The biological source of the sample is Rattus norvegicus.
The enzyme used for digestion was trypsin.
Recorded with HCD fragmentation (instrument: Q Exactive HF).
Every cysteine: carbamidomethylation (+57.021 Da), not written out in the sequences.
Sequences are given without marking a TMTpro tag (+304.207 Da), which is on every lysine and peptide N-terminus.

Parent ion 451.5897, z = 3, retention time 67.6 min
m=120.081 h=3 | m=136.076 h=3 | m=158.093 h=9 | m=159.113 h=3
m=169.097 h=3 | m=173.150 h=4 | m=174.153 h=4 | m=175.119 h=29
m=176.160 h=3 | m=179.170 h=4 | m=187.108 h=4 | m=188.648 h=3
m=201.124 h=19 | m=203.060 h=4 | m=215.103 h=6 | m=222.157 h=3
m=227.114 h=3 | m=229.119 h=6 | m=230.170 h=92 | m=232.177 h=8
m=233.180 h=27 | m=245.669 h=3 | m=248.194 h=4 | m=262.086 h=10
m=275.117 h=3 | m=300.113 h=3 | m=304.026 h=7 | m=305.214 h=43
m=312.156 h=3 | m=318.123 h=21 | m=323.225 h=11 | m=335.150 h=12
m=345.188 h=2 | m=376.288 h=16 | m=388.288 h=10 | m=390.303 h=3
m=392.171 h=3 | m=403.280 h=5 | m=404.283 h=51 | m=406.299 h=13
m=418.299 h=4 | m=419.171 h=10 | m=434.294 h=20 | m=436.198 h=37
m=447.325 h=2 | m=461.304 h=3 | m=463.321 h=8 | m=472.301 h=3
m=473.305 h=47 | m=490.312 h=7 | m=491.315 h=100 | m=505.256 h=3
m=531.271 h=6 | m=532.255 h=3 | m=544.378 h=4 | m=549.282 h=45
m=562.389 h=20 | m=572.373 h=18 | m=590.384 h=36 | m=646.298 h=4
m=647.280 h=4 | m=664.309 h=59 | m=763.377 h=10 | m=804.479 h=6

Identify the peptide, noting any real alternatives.
1) VSVVDLTCR	secure, 99%

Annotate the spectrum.
175.119 (y1), 335.150 (y2), 436.198 (y3), 549.282 (y4), 664.309 (y5), 763.377 (y6), 404.283 (b1), 491.315 (b2), 590.384 (b3), 804.479 (b5), 158.093 (y1-NH3), 318.123 (y2-NH3), 419.171 (y3-NH3), 531.271 (y4-H2O), 532.255 (y4-NH3), 646.298 (y5-H2O), 647.280 (y5-NH3), 473.305 (b2-H2O), 572.373 (b3-H2O), 376.288 (a1), 463.321 (a2), 562.389 (a3), 159.113 (internal-SV-CO), 169.097 (internal-SV-H2O), 187.108 (internal-SV), 201.124 (internal-DL-CO), 215.103 (internal-VD), 229.119 (internal-DL), 262.086 (internal-TC), 305.214 (whole tag)

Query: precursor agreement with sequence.
The m/z calculates to 451.5891, so the error is +1.4 ppm.